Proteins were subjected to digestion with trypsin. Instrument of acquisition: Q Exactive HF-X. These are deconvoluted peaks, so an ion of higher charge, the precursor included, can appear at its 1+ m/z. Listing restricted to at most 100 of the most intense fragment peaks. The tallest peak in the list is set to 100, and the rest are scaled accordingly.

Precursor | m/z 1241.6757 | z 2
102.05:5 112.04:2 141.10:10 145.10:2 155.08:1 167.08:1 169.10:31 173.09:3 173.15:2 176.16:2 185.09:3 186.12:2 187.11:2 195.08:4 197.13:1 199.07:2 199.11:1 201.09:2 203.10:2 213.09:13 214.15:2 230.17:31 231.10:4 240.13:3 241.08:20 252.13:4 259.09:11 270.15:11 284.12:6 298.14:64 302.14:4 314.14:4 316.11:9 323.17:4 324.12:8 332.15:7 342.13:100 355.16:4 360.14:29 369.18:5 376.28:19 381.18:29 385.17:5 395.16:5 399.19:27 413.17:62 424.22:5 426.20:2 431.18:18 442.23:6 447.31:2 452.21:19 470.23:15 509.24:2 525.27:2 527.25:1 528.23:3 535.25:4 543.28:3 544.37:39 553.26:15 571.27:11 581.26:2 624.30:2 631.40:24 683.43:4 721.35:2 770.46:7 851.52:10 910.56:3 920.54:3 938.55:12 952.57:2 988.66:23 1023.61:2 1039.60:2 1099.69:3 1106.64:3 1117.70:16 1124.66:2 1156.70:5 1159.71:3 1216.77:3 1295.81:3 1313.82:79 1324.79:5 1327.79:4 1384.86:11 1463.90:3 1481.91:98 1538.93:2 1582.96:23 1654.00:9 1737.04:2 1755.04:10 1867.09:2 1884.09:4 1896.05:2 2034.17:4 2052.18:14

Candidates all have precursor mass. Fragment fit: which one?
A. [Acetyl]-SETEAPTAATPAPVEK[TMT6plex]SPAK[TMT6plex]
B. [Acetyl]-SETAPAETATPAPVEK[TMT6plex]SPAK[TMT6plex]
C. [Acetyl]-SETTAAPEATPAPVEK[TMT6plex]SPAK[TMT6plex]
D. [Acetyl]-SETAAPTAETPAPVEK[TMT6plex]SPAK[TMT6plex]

The answer is B. Matched b and y ion counts: 14 for A, 19 for B, 14 for C and 16 for D.

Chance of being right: 0.99
Ion assignments:
- 376.28: y1
- 447.31: y2
- 544.37: y3
- 631.40: y4
- 988.66: y5
- 1117.70: y6
- 1216.77: y7
- 1313.82: y8
- 1384.86: y9
- 1481.91: y10
- 1582.96: y11
- 1654.00: y12
- 1755.04: y13
- 1884.09: y14
- 2052.18: y16
- 259.09: b2
- 360.14: b3
- 431.18: b4
- 528.23: b5
- 1099.69: y6-18
- 1295.81: y8-18
- 1463.90: y10-18
- 1737.04: y13-18
- 2034.17: y16-18
- 241.08: b2-18
- 342.13: b3-18
- 413.17: b4-18
- 581.26: b6-18
- 102.05: a1
- 231.10: a2
- 332.15: a3
- 141.10: internal-AP-28
- 145.10: internal-TA-28
- 155.08: internal-TA-18
- 167.08: internal-SP-18
- 169.10: internal-AP
- 173.09: internal-TA
- 185.09: internal-SP
- 197.13: internal-PV
- 199.11: internal-TP
- 201.09: internal-AE
- 240.13: internal-APA
- 252.13: internal-TAP-18
- 270.15: internal-TAP
- 284.12: internal-ETA-18
- 298.14: internal-PAE
- 302.14: internal-ETA
- 369.18: internal-APAE
- 399.19: internal-ETAP
- 470.23: internal-PAETA
- 571.27: internal-PAETAT
- 683.43: internal-PVEK[TMT6plex]
- 770.46: internal-PVEK[TMT6plex]S
- 851.52: internal-PAPVEK[TMT6plex]
- 230.17: tag ion